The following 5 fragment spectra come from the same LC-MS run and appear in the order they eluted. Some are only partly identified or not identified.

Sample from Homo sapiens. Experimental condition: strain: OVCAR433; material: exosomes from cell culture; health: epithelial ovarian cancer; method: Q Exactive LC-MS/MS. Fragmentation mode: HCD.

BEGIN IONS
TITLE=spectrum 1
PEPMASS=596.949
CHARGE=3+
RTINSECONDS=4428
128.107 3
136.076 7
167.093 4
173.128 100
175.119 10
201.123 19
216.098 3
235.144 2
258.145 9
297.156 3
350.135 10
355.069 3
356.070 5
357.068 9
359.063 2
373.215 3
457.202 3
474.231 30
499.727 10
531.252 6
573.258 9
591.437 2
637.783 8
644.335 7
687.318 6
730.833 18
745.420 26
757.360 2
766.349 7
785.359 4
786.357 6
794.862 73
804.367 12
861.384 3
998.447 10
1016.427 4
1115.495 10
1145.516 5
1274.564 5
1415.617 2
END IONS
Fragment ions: 531.252 y5; 861.384 y8; 998.447 y9; 499.727 y9++; 1145.516 y10; 573.258 y10++; 1274.564 y11; 637.783 y11++; 687.318 y12++; 730.833 y13++; 766.349 y14++; 794.862 y15++; 201.123 b2; 258.145 b3; 786.357 y15-NH3++; 173.128 a2; 216.098 int(GAS)
Assignment: SIGASVEFHC[+57.0215]AVPSDRG (prob. 0.99)

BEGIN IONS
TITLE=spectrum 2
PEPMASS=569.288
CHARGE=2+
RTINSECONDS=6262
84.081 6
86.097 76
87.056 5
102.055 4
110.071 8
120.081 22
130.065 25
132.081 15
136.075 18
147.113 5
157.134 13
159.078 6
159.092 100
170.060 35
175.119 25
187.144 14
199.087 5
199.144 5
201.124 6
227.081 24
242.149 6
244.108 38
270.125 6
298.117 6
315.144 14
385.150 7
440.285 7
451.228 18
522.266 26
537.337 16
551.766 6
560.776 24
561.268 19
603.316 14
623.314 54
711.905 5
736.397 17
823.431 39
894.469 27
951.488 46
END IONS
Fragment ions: 175.119 y1; 451.228 y3; 522.266 y4; 623.314 y5; 736.397 y6; 823.431 y7; 894.469 y8; 951.488 y9; 244.108 b2; 315.144 b3; 560.776 prec-NH3++; 159.078 int(AS); 201.124 int(SL); 86.097 imm(L/I); 102.055 imm(E); 120.081 imm(F); 159.092 imm(W)
Assignment: WGASLTAFER (prob. 0.99)

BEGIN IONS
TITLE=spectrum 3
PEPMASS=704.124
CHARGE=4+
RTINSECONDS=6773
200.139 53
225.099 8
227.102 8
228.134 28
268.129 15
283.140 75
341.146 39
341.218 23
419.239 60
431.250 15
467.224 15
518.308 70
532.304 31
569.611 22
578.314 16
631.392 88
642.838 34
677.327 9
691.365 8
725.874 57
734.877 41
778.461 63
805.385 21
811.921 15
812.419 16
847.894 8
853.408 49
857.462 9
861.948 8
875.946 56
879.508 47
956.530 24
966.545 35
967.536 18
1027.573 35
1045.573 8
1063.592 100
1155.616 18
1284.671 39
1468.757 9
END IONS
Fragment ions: 419.239 y3; 518.308 y4; 631.392 y5; 778.461 y6; 879.508 y7; 966.545 y8; 1063.592 y9; 532.304 y9++; 228.134 b2; 341.218 b3; 857.462 b7; 956.530 b8; 1027.573 b9; 1155.616 b10; 578.314 b10++; 1284.671 b11; 642.838 b11++; 691.365 b12++; 1468.757 b13; 734.877 b13++; 811.921 b15++; 875.946 b16++; 431.250 y7-H2O++; 1045.573 y9-H2O; 725.874 b13-H2O++; 200.139 a2; 227.102 int(EP); 283.140 int(PGQ); 467.224 int(PSPGQ); 812.419 b15++ 13C
Assignment: NIILEHHVAQEPSPGQPSTFIVPFR (prob. 0.99)

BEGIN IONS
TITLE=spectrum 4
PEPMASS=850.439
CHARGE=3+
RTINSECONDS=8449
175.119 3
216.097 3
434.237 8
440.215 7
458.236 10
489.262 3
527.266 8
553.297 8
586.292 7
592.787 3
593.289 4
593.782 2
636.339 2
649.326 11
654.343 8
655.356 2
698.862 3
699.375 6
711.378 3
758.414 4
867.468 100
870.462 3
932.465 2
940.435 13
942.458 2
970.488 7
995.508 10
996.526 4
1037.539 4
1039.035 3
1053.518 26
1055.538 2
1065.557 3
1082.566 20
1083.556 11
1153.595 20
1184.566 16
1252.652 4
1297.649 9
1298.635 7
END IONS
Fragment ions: 175.119 y1; 458.236 y4; 586.292 y5; 699.375 y6; 867.468 y8; 434.237 y8++; 1082.566 y10; 1153.595 y11; 1252.652 y12; 1055.538 y20++; 440.215 b4; 553.297 b5; 654.343 b6; 940.435 b9; 1053.518 b10; 1184.566 b11; 1297.649 b12; 489.262 y9-H2O++; 636.339 b6-H2O; 216.097 int(SQ)
Assignment: PDVQITGNN[+0.9840]IMLVASQPALQGPER (prob. 0.60) / PDVQITGN[+0.9840]NIMLVASQPALQGPER (prob. 0.40)

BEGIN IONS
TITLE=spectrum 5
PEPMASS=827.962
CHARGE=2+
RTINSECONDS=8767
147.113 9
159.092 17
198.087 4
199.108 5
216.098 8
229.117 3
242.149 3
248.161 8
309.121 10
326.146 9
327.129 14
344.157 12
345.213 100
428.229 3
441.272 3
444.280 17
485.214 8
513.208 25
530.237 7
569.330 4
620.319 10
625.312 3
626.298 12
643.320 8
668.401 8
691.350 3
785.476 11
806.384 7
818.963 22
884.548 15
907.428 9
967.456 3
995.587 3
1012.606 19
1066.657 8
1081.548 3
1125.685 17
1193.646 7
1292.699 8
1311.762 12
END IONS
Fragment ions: 147.113 y1; 248.161 y2; 345.213 y3; 444.280 y4; 785.476 y7; 884.548 y8; 1012.606 y9; 1125.685 y10; 1311.762 y11; 216.098 b2; 344.157 b3; 530.237 b4; 643.320 b5; 995.587 y9-NH3; 198.087 b2-H2O; 326.146 b3-H2O; 327.129 b3-NH3; 513.208 b4-NH3; 625.312 b5-H2O; 626.298 b5-NH3; 967.456 b8-H2O; 1193.646 b10-H2O; 1292.699 b11-H2O; 818.963 prec-H2O++; 199.108 int(PT); 229.117 int(DL); 242.149 int(LQ); 428.229 int(QWL); 441.272 int(VDLL); 159.092 imm(W)
Assignment: QSQWLQVDLLVPTK (prob. 0.99)